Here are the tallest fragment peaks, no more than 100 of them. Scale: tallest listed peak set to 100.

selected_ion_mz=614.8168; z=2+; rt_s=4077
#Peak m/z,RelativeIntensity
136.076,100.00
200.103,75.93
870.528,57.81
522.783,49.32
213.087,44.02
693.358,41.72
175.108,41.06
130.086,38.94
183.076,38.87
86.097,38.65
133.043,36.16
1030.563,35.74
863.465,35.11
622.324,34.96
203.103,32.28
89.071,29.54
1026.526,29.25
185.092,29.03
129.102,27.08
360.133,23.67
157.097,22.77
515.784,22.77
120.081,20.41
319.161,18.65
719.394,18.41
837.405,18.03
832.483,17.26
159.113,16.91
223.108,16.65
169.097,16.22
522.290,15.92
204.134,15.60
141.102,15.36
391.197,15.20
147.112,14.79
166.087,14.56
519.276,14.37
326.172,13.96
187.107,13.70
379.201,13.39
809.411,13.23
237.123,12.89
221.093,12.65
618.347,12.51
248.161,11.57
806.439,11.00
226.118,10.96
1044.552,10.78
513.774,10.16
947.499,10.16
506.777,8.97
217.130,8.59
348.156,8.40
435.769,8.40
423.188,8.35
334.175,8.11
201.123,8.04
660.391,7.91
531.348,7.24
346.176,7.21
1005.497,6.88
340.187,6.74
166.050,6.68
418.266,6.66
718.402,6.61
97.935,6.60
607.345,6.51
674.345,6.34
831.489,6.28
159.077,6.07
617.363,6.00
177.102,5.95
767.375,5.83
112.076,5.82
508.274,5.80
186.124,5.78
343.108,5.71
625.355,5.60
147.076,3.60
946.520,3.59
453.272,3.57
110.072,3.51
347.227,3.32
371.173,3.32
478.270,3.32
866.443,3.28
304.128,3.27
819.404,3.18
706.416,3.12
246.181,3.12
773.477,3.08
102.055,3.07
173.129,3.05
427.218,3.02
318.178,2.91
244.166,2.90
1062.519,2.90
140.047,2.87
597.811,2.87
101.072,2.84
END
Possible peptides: {"TTYGLAGSVMTK": 0.99}
Modified residues: none | Calculated monoisotopic mass: 1227.6169 Da | Mass error: +1.7 ppm | Explained intensity: 35% | Bond coverage: 9 of 11 | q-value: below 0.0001 | Observed mass: 1227.619 Da | Residues the ladder does not order: G7-S8
Fragment annotation: y1 (147.112); y2 (248.161); y3 (379.201); y4 (478.270); y6 (622.324); y7 (693.358); y8 (806.439); y9 (863.465); y10 (1026.526); y10++ (513.774); b2 (203.103); b4 (423.188); y1-H2O (129.102); y1-NH3 (130.086); b2-H2O (185.092); b3-H2O (348.156); a2 (175.108); int YGL (334.175); imm(L/I) (86.097); imm(Y) (136.076)

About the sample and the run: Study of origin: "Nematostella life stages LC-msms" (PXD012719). Taxon: Nematostella vectensis. Digestion: trypsin. Acquisition details: instrument Q Exactive, fragmentation HCD.